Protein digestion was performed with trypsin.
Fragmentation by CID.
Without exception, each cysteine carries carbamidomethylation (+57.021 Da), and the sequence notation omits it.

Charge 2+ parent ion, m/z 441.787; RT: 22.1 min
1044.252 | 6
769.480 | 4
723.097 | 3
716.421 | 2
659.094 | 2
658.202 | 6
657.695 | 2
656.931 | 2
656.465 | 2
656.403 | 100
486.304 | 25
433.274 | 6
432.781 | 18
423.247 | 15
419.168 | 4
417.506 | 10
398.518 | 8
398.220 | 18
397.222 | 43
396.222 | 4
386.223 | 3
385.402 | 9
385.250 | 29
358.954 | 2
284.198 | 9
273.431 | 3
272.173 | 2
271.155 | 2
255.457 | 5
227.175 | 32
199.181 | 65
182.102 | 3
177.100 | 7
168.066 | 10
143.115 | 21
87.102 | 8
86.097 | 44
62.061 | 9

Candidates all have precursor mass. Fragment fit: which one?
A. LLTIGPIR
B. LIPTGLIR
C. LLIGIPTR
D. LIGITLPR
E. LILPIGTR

Selected: D, LIGITLPR. Matched b and y ions by option: 4 for A, 4 for B, 5 for C, 7 for D and 4 for E.

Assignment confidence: 0.90
Identified fragments:
86.097 immonium L/I
199.181 a2
227.175 b2
272.173 y2
284.198 b3
385.250 y3
432.781 parent-H2O^2
433.274 parent-NH3^2
486.304 y4
656.403 y6
769.480 y7